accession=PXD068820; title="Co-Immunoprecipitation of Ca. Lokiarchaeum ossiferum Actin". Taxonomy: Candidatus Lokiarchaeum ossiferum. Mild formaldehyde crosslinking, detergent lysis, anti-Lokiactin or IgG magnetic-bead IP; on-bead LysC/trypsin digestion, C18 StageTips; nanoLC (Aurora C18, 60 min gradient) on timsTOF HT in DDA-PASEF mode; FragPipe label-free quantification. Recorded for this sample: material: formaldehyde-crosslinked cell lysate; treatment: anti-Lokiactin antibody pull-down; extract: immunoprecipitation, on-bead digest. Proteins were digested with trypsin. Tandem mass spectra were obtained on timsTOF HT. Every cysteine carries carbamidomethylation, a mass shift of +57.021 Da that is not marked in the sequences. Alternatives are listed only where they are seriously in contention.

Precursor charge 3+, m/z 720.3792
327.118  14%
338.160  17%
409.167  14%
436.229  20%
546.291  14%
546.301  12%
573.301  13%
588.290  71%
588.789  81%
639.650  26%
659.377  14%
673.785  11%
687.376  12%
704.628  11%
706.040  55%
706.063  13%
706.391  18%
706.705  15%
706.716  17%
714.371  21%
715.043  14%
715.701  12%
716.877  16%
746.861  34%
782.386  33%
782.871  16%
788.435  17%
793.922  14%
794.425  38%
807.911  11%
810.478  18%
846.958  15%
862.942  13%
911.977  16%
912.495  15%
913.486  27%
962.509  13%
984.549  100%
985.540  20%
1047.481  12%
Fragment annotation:
y6 546.30
y7 659.38
y8 788.44
y10 984.55
y16(2+) 793.92
y18(2+) 911.98
b4 436.23
b10 1047.48
b11(2+) 588.29
parent-H2O(3+) 714.37
b11(2+) 13C 588.79
Peptide: (carb)-GHVVHGVCTGKPVEIGGSLGR
How sure: very weak